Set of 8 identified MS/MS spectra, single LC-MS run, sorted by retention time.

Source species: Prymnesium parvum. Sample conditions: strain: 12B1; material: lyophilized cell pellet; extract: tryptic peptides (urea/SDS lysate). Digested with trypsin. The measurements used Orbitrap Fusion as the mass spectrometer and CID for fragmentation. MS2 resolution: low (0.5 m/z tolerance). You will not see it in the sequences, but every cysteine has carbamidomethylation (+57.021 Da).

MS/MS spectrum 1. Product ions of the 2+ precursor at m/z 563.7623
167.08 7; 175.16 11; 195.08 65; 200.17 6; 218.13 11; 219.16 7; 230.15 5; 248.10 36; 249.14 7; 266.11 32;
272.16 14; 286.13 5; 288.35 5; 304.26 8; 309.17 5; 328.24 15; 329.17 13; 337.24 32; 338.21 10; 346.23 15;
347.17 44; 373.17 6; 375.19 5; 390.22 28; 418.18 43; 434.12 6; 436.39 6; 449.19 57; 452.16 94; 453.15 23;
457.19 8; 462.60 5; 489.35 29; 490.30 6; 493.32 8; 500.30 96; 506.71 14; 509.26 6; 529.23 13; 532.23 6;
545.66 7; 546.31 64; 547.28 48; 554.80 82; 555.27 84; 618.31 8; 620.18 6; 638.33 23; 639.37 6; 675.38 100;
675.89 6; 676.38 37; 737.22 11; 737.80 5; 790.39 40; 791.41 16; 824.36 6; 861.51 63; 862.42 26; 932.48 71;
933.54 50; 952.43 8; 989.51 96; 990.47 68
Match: HGAADGEVSQR
Chance of being right: 99%
Modifications: none; Molecular formula: C44H71N17O18; Species: Prymnesium parvum
Interpreted peaks:
a2 167.08
y1 175.16
b2 195.08
b3-H2O 248.10
b3 266.11
y2-NH3 286.13
a4 309.17
b4 337.24
y3-NH3 373.17
y3 390.22
b5-H2O 434.12
b5 452.16
b5 isotope 453.15
y4 489.35
y4 isotope 490.30
b6 509.26
p-H2O++ 554.80
y5 618.31
b7 638.33
b7 isotope 639.37
y6 675.38
b8 737.22
y7 790.39
y7 isotope 791.41
b9 824.36
y8 861.51
y8 isotope 862.42
y9 932.48
y9 isotope 933.54
b10 952.43
y10 989.51
y10 isotope 990.47

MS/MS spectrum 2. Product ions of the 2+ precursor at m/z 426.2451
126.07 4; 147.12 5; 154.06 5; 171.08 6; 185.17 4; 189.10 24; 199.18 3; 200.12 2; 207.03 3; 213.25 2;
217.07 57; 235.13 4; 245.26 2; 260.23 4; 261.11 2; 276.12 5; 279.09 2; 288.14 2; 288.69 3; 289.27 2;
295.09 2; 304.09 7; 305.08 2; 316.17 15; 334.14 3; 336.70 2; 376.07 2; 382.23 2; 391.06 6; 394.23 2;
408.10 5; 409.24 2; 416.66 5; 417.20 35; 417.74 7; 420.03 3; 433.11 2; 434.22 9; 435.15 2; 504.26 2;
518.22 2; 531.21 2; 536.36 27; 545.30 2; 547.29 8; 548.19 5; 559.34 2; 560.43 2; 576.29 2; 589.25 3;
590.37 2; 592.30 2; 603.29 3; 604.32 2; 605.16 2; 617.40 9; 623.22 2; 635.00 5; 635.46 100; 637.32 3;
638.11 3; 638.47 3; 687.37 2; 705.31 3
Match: SEVIYLK
Chance of being right: 90%
Modifications: none; Molecular formula: C40H66N8O12; Species: Prymnesium parvum
Interpreted peaks:
y1 147.12
a2 189.10
b2-H2O 199.18
b2 217.07
y2 260.23
b3 316.17
p-H2O++ 417.20
y4 536.36
b5 592.30
y5-H2O 617.40
y5 635.46
b6 705.31

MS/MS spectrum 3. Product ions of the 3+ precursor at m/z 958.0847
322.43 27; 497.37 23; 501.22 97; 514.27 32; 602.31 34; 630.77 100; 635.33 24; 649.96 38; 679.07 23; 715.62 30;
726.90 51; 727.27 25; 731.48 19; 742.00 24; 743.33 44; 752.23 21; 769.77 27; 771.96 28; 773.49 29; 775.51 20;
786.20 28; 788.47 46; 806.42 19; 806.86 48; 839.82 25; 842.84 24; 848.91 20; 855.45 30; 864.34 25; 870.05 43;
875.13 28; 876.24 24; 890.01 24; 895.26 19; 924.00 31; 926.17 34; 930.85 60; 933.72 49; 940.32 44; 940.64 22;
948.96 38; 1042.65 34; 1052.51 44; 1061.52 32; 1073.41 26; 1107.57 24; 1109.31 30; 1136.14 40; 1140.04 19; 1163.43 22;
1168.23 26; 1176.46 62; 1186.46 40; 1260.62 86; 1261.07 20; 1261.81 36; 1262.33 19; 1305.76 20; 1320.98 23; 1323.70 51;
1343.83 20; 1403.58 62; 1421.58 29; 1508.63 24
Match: M[Oxidation]GM[Oxidation]DLLREEDAQQFDGESDATPAVSK
Chance of being right: 90%
Modifications: oxidation on M1 and oxidation on M3; Molecular formula: C117H186N32O48S2
Interpreted peaks:
y5 501.22
y6 602.31
b13++ 775.51
y8 788.47
b14-H2O++ 839.82
b14++ 848.91
y11 1061.52
b9 1107.57
b20++ 1136.14
y12 1176.46
b21++ 1186.46
y23++ 1261.07
y13 1323.70
b12-H2O 1403.58
b12 1421.58

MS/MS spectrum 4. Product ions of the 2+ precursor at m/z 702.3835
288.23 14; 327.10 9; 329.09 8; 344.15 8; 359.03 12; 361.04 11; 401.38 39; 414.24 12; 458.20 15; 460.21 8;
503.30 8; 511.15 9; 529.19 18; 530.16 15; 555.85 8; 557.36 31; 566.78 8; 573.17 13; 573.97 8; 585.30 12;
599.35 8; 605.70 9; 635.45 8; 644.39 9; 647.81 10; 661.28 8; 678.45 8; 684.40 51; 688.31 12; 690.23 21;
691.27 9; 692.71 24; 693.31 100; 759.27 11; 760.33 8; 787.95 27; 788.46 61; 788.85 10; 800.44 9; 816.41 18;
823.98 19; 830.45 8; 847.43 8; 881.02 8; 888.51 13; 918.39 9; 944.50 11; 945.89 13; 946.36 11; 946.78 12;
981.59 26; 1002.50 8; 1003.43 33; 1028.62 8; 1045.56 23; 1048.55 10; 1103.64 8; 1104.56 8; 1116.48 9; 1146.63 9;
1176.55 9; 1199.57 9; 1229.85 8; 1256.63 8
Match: SGLTTQQMGVLLR
Chance of being right: 99%
Modifications: none; Molecular formula: C59H106N18O19S; Species: Prymnesium parvum
Interpreted peaks:
y2 288.23
b4 359.03
y3 401.38
b5 460.21
y5 557.36
y6 688.31
p-H2O++ 693.31
y7 816.41
b8-NH3 830.45
b8 847.43
y8 944.50
b10 1003.43
y9-NH3 1028.62
y9 1045.56
b11 1116.48
y10 1146.63

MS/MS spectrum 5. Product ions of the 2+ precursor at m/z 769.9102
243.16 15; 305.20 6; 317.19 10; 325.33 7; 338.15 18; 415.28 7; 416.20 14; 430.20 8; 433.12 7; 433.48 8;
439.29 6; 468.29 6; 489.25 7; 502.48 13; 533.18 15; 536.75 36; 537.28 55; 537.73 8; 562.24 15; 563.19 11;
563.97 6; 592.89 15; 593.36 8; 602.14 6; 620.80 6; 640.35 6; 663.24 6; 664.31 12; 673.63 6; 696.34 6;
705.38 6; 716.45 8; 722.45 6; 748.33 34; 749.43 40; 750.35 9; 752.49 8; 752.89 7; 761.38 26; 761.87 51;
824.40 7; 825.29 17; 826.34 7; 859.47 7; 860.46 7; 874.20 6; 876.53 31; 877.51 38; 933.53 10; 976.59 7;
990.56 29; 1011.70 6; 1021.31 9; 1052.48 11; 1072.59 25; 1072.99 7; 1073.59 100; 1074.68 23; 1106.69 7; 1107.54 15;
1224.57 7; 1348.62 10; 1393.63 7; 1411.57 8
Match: [Gln->pyro-Glu]-QLLEPVKWEQGTK
Chance of being right: 99%
Modifications: cyclisation to pyroglutamate on the N-terminus; Molecular formula: C71H111N17O21
Interpreted peaks:
y3 305.20
b3 338.15
y4-H2O 415.28
y4-NH3 416.20
y4 433.12
a4 439.29
b8++ 489.25
y9++ 537.28
y5 562.24
b6 663.24
y12-H2O++ 705.38
y6 748.33
p-NH3++ 761.87
y7-NH3 859.47
y7 876.53
y9 1072.59
b9 1106.69

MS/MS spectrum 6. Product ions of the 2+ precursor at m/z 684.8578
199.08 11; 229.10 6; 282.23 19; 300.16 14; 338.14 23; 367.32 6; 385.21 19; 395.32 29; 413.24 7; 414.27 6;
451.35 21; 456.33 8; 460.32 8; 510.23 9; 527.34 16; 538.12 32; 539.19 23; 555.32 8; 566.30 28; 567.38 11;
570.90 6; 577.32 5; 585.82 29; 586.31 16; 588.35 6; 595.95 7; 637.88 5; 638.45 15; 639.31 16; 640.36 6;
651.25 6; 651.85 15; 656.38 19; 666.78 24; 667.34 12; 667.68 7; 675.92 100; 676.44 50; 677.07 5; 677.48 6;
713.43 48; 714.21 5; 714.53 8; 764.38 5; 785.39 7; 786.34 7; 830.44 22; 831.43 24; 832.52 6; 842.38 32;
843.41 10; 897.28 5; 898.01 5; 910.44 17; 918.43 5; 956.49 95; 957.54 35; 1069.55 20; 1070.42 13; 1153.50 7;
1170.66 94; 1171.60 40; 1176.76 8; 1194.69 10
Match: VVTINEFDLYR
Chance of being right: 99%
Modifications: none; Molecular formula: C63H97N15O19; Species: Prymnesium parvum
Interpreted peaks:
b2 199.08
b3-H2O 282.23
b3 300.16
y2 338.14
a4 385.21
b4-H2O 395.32
b4 413.24
y3 451.35
b5-NH3 510.23
b5 527.34
y4 566.30
y4 isotope 567.38
y9++ 585.82
b6-H2O 638.45
b6-NH3 639.31
b6-NH3 isotope 640.36
b6 656.38
p-H2O++ 675.92
y5 713.43
b7-H2O 785.39
y6 842.38
y6 isotope 843.41
b8 918.43
y7 956.49
y7 isotope 957.54
y8 1069.55
y8 isotope 1070.42
y9-NH3 1153.50
y9 1170.66
y9 isotope 1171.60
b10-H2O 1176.76
b10 1194.69

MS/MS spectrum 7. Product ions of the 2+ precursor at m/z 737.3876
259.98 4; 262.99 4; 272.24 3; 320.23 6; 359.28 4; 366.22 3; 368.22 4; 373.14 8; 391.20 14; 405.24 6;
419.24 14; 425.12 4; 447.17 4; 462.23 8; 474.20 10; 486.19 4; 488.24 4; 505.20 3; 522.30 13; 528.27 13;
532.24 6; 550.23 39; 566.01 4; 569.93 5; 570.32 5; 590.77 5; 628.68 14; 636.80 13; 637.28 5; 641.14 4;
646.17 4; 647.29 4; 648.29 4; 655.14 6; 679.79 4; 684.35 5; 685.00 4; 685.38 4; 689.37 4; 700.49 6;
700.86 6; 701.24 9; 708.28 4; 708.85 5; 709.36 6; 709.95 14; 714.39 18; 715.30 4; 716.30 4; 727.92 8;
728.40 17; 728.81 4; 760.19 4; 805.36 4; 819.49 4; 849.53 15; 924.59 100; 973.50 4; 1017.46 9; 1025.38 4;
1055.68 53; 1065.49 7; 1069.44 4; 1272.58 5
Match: FDGVMPLPVISNGK
Chance of being right: 99%
Modifications: none; Molecular formula: C67H108N16O19S; Species: Prymnesium parvum
Interpreted peaks:
b2 262.99
b3 320.23
a4 391.20
y4 405.24
b4 419.24
a5 522.30
y10++ 528.27
b5-H2O 532.24
b5 550.23
b6 647.29
y7 714.39
y7 isotope 715.30
p-H2O++ 728.40
y9 924.59
y10 1055.68

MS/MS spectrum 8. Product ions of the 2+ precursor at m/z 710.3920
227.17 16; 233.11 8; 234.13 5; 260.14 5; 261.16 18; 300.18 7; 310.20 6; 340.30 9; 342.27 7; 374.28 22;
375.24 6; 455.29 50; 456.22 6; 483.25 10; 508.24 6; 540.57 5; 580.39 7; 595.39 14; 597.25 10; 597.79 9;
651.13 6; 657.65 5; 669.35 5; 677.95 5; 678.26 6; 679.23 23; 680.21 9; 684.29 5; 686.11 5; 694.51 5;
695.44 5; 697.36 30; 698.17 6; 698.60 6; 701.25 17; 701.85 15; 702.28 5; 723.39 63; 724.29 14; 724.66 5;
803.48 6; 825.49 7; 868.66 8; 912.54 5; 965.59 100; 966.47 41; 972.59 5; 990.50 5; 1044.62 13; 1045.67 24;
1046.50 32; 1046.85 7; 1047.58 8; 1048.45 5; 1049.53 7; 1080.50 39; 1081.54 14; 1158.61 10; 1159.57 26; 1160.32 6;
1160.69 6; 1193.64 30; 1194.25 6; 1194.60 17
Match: LLLDPSSVSYGLR
Chance of being right: 99%
Modifications: none; Molecular formula: C64H106N16O20; Species: Prymnesium parvum
Interpreted peaks:
b2 227.17
b3 340.30
b4 455.29
b4 isotope 456.22
y9++ 483.25
y4 508.24
y5 595.39
y11++ 597.25
y6 694.51
p-H2O++ 701.25
b8 825.49
y8 868.66
b9 912.54
y9 965.59
y9 isotope 966.47
y10 1080.50
y10 isotope 1081.54
y11 1193.64